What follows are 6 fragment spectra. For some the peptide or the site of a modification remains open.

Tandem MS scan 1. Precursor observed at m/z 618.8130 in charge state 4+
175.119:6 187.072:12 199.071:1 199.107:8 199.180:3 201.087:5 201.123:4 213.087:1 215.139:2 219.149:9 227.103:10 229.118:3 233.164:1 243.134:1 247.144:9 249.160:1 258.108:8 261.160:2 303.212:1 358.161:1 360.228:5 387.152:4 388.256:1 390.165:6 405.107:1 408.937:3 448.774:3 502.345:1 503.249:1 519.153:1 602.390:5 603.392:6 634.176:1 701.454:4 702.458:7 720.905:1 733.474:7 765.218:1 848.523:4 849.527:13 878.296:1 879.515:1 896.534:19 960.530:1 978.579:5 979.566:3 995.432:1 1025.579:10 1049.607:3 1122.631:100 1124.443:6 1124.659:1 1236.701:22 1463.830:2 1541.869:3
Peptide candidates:
- VFIMDNC(cam)EDLIPEYLGFIKGV - 90%
Mods: carbamidomethylation on C7
Calculated mass: 2471.2117 Da
Share of listed intensity explained: 50%
Cleavages seen: 8 of 20
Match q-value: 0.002
Precursor neutral mass: 2471.223 Da
Identified fragments: y10 = 1122.631 | y8 = 896.534 | y9 = 1025.579 | b2 = 247.144 | a2 = 219.149 | y7 = 733.474 | b9 = 1124.443 | b3 = 360.228 | y8(2+) = 448.774 | y13 = 1463.830 | y8-NH3 = 879.515 | int. DNC(cam)E = 519.153

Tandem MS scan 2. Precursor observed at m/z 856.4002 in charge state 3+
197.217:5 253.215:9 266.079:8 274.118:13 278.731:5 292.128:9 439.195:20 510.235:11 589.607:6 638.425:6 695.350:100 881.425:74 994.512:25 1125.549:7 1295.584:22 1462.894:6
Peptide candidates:
- (carb)-TFFAGEKPGMADFMLWPFFER - 40%
Precursor neutral mass: 2566.179 Da
Identified fragments: y5 = 695.350 | y6 = 881.425 | y7 = 994.512 | b12 = 1295.584 | b3 = 439.195 | b2-H2O = 274.118 | b4 = 510.235 | b2 = 292.128 | y8 = 1125.549

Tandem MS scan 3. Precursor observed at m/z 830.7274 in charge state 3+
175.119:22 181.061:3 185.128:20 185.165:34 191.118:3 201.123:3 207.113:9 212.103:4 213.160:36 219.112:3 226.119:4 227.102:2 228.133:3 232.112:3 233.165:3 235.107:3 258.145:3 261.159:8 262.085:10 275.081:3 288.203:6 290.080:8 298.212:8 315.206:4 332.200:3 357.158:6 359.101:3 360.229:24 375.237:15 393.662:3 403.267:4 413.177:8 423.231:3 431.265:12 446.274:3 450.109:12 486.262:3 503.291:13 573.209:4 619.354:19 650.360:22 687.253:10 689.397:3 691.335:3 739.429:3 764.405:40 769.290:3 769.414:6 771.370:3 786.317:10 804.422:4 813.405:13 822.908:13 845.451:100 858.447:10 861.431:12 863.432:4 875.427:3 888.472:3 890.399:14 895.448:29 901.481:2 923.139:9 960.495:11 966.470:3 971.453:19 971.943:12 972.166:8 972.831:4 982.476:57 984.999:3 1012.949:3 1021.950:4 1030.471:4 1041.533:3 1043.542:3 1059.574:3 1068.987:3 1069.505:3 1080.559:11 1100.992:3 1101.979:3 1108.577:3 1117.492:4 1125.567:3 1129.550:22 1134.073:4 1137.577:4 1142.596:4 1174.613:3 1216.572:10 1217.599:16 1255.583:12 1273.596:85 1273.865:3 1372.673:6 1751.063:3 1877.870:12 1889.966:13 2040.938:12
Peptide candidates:
- VIFAPNSNC(cam)NVGSFSMNFQSIR selected as M+1 - 95%
Mods: carbamidomethylation on C9
Calculated mass: 2488.1627 Da
Share of listed intensity explained: 50%
Cleavages seen: 15 of 21
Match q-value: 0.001
Species: Nematostella vectensis
Precursor neutral mass: 2489.160 Da (M+1 peak)
Identified fragments: b12 = 1273.596 | y8 = 982.476 | y6 = 764.405 | b2 = 213.160 | a2 = 185.165 | y7 = 895.448 | b3 = 360.229 | y9 = 1129.550 | y1 = 175.119 | y5 = 650.360 | y3 = 375.237 | y4 = 503.291 | b4 = 431.265 | b12-H2O = 1255.583 | int. PNSNC(cam)N = 687.253 | b11 = 1216.572 | int. SF-CO = 207.113 | int. IF = 261.159 | int. PNSN = 413.177 | y2 = 288.203 | y12 = 1372.673 | b10 = 1117.492 | int. PN = 212.103 | int. PNSNC(cam) = 573.209 | int. IFA = 332.200 | int. FA = 219.112 | int. SI = 201.123 | int. IF-CO = 233.165 | int. FA-CO = 191.118 | int. NC(cam) = 275.081 | int. SF = 235.107 | y4-NH3 = 486.262

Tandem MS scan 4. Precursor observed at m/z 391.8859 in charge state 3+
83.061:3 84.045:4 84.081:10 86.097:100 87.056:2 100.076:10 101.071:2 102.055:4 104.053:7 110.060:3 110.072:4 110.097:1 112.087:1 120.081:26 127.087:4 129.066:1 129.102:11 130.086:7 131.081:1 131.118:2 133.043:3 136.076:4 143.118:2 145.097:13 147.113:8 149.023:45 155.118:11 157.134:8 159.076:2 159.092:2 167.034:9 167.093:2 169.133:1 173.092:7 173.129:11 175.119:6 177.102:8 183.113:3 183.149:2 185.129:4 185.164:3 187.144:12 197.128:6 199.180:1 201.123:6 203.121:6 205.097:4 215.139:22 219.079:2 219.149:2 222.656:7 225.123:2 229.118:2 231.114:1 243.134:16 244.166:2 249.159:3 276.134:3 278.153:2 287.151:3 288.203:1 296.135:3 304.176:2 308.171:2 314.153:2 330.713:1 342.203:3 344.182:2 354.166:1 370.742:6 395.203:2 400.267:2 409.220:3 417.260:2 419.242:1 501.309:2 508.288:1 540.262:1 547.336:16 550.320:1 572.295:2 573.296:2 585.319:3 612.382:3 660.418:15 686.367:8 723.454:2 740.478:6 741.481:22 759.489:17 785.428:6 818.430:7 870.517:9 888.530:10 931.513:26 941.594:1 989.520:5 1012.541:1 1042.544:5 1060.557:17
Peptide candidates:
- IAGFVTH(cam)LMK - 70%
Precursor neutral mass: 1172.636 Da
Identified fragments: imm. L/I = 86.097 | imm. F = 120.081 | y9 = 1060.557 | y1-H2O = 129.102 | imm. K-NH3 = 84.081 | y5 = 686.367 | a2 = 157.134 | y1 = 147.113 | imm. M = 104.053 | y1-NH3 = 130.086 | y6 = 785.428 | y9-H2O = 1042.544 | y8 = 989.520 | b2 = 185.129 | imm. H = 110.072 | int. AGF = 276.134 | int. TH(cam)L = 409.220 | y4 = 585.319 | y2 = 278.153 | int. VTH(cam) = 395.203 | int. VTH(cam)L = 508.288 | int. TH(cam)LM = 540.262

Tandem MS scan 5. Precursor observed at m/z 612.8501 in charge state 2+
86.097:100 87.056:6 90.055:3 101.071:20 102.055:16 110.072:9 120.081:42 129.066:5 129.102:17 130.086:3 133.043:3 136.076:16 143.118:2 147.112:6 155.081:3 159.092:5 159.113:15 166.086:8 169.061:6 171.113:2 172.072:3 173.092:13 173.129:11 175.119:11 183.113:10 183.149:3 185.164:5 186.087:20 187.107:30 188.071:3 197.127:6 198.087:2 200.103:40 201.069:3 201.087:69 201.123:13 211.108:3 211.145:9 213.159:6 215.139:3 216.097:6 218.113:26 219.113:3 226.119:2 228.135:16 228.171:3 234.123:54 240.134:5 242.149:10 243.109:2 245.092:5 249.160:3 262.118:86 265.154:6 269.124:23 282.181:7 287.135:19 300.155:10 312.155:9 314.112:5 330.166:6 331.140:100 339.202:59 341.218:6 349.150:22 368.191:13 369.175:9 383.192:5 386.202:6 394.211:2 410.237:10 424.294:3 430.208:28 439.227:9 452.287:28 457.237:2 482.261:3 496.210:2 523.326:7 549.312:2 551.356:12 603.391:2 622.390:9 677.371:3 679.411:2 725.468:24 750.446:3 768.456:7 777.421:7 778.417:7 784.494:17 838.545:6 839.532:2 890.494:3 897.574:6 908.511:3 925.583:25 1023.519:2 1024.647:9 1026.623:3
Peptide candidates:
- ANTVAPLQIVQA - 99%
Mods: none
Calculated mass: 1223.6874 Da
Share of listed intensity explained: 40%
Cleavages seen: 7 of 11
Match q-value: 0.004
Precursor neutral mass: 1223.686 Da
Identified fragments: imm. L/I = 86.097 | y2-NH3 = 201.087 | int. PLQ = 339.202 | y2-H2O = 200.103 | int. PLQI = 452.287 | y2 = 218.113 | b3-H2O = 269.124 | imm. Q = 101.071 | b2 = 186.087 | b3 = 287.135 | b4-H2O = 368.191 | int. PLQIV = 551.356 | int. APLQ = 410.237 | y3-NH3 = 300.155 | b4-NH3 = 369.175 | b5-H2O = 439.227 | int. APL = 282.181 | b8-NH3 = 778.417 | b8-H2O = 777.421 | y7 = 768.456 | b2-NH3 = 169.061 | b4 = 386.202 | int. QIV = 341.218 | imm. N = 87.056 | b9 = 908.511 | y1 = 90.055 | b9-H2O = 890.494 | int. PLQIVQ = 679.411 | b5 = 457.237

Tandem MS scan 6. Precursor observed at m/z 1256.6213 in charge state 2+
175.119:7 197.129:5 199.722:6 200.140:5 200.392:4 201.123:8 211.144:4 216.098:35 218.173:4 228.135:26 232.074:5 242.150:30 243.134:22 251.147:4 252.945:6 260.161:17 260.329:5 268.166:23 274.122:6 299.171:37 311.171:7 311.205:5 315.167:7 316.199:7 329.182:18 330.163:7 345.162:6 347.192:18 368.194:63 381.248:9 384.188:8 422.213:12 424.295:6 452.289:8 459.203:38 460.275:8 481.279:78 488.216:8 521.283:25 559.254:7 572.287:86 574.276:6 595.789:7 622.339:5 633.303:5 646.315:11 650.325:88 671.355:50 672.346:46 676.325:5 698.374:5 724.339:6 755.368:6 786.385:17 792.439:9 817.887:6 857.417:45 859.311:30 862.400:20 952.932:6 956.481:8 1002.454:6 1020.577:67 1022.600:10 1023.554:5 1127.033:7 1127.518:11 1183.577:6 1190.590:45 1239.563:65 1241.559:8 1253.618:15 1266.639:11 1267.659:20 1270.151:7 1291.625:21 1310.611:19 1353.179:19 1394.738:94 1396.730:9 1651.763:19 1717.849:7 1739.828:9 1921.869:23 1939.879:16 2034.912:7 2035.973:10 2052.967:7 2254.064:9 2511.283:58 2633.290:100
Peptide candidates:
- (carb)-QLHVEPDGTGLTC(cam)SLSNSILSQL - 75%
Precursor neutral mass: 2511.228 Da
Identified fragments: b5 = 650.325 | b11 = 1190.590 | int. GTG = 216.098 | y2-H2O = 242.150 | b4 = 521.283 | b18-H2O = 1921.869 | y2-NH3 = 243.134 | b12 = 1291.625 | b7 = 862.400 | b15 = 1651.763 | y3 = 347.192 | y3-H2O = 329.182 | y2 = 260.161 | b18 = 1939.879 | b3 = 422.213 | b12(2+) = 646.315 | y4 = 460.275 | b11(2+) = 595.789 | b19 = 2052.967 | int. LSN = 315.167 | y3-NH3 = 330.163 | b21(2+) = 1127.033 | b15-NH3(2+) = 817.887 | b9-H2O = 1002.454 | b5-NH3 = 633.303

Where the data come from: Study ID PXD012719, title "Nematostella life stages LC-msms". The sample was taken from Nematostella vectensis. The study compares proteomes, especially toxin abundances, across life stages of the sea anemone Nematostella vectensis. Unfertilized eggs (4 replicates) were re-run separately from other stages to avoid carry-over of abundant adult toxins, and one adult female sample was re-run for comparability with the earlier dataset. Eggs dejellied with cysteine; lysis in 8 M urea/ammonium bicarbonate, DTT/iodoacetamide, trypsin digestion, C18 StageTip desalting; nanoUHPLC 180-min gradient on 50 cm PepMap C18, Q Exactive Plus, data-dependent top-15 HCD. Proteolysis was carried out with trypsin. Fragments with a clear isotope pattern were recalculated as singly charged ions.